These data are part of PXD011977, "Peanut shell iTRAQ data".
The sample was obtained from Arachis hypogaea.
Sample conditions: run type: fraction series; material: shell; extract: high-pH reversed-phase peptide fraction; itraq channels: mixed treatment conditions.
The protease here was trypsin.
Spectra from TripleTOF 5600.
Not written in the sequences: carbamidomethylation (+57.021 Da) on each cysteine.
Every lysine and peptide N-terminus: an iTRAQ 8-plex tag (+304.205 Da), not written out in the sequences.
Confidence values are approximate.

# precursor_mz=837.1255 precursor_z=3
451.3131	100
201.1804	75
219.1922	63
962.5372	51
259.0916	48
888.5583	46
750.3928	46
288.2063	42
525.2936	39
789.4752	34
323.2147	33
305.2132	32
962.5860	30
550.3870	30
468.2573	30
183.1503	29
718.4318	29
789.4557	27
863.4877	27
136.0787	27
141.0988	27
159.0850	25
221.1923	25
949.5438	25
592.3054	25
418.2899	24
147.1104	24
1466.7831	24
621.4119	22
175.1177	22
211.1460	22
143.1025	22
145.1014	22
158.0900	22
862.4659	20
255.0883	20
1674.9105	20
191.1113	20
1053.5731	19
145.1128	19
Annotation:
451.3131 y1+
962.5372 b6+
750.3928 b4+
525.2936 b2+
305.2132 cleaved tag
550.3870 y2+
718.4318 y4-H2O+
863.4877 b5+
621.4119 y3+
Best candidate: YGPQIVPISQAEWDAVK (fairly high)
Modified residues: only the fixed ones; Theoretical neutral mass: 2508.3838 Da; Bond coverage: 7 of 16; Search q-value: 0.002